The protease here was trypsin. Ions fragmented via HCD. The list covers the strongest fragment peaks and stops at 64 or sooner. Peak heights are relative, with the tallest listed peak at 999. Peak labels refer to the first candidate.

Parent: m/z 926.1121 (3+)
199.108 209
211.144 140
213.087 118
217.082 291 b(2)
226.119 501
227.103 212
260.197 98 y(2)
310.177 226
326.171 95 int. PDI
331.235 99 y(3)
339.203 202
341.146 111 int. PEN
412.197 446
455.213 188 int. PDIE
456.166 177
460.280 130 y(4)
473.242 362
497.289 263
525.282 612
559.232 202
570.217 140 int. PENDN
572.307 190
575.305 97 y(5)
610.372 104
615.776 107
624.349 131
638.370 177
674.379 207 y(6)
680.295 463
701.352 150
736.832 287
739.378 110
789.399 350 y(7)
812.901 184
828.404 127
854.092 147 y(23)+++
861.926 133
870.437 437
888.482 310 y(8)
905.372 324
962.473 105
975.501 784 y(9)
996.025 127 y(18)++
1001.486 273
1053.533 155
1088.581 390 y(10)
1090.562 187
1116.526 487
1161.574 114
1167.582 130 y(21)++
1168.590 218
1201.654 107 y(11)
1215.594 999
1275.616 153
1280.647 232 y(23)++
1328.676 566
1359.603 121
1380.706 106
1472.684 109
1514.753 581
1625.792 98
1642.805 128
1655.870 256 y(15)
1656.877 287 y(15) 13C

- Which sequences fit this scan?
  SEPENDNPTHPDIELISVDVDEALK, probability 99%